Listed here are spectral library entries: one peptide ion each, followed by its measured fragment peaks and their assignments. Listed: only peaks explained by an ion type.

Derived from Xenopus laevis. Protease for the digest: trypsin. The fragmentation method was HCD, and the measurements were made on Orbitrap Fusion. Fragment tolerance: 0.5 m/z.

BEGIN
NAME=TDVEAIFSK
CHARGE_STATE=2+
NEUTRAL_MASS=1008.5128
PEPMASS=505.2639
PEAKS
1) 129.07  100 "y1-H2O+"
2) 147.11  41 "y1+"
3) 189.05  73 "a2+"
4) 217.06  81 "b2+"
5) 234.14  43 "y2+"
6) 283.10  33 "y5++"
7) 299.10  27 "b3-NH3+"
8) 316.11  19 "b3+"
9) 381.16  76 "y3+"
10) 494.24  33 "y4+"
11) 565.23  57 "y5+"
12) 566.31  24 "y5+ M+1"
13) 694.35  52 "y6+"
14) 793.32  44 "y7+"
15) 908.41  17 "y8+"
END
Match probability: 0.99

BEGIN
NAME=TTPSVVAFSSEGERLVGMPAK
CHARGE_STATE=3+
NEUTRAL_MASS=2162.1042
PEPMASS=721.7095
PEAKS
1) 129.05  37 "y1-H2O+"
2) 147.14  37 "y1+"
3) 185.10  49 "b2-H2O+"
4) 203.07  26 "b2+"
5) 298.12  19 "y3-NH3+"
6) 315.17  89 "y3+"
7) 428.14  21 "y4-H2O+"
8) 503.17  18 "y5+"
9) 582.03  19 "b12++"
10) 637.70  22 "y12++ or b13-H2O++"
11) 654.44  42 "y19+++"
12) 688.09  21 "y20+++"
13) 754.48  44 "y14++"
14) 790.05  100 "y15++"
15) 839.68  86 "y16++"
16) 889.41  31 "y17++"
17) 981.24  80 "y19++"
END
Match probability: 0.99

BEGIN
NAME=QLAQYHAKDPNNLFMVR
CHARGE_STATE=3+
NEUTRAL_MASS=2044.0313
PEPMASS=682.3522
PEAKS
1) 175.09  82 "y1+"
2) 214.16  84 "a2+"
3) 405.09  32 "y3+"
4) 495.99  47 "y8++"
5) 519.42  37 "b9-H2O++"
6) 552.28  100 "y4+"
7) 665.31  67 "y5+"
8) 721.68  38 "y12++"
9) 779.40  58 "y6+"
10) 802.99  38 "y13++"
11) 886.30  34 "b15++"
12) 902.71  67 "y15++"
13) 990.49  92 "y8+"
END
Match probability: 0.99